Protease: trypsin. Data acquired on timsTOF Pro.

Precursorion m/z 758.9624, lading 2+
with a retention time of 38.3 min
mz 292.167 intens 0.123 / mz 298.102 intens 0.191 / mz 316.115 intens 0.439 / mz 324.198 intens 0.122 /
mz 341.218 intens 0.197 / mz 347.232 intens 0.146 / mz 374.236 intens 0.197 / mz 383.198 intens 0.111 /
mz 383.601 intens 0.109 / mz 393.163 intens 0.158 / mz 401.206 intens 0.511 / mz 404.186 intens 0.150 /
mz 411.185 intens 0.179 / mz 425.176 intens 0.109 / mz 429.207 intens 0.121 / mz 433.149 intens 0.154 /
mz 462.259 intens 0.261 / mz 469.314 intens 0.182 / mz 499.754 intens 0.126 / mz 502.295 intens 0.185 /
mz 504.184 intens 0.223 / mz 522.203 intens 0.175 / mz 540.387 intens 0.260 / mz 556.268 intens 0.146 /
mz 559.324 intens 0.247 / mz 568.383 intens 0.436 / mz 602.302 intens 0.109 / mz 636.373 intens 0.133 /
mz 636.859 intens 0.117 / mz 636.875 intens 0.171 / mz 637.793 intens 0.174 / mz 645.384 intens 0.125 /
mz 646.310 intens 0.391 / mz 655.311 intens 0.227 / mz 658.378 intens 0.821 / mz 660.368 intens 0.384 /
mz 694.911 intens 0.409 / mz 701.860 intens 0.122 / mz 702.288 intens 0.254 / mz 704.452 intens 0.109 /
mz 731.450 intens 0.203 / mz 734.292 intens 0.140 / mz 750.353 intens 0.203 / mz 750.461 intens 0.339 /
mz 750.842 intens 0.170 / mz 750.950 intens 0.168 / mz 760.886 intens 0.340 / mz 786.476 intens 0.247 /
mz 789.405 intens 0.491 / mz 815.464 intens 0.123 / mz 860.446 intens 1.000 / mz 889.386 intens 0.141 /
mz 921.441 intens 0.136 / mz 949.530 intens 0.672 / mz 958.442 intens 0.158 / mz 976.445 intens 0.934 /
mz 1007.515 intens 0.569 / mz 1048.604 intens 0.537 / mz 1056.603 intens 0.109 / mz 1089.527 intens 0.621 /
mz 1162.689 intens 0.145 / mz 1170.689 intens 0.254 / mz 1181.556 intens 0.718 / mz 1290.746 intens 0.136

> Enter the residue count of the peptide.
13 residues.

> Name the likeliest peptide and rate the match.
KVQIVYKPVDLSK
ID confidence: very high
Competing matches: none found

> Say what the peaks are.
341.218 (int. VQI) | 347.232 (y3) | 462.259 (y4) | 469.314 (b4) | 540.387 (a5) | 568.383 (b5) | 636.373 (y11-18^2) | 636.859 (y11-17^2) | 636.875 (y11-18^2 iso1) | 645.384 (y11^2) | 658.378 (y6) | 694.911 (y12^2) | 731.450 (b6) | 786.476 (y7) | 949.530 (y8) | 1048.604 (y9) | 1170.689 (b10)

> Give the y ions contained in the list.
y3, y4, y6, y7, y8, y9, y11 and y12.

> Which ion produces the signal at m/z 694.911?
m/z 694.911 is labelled y12^2, which refers to the last 12 residues (VQIVYKPVDLSK), charge 2+.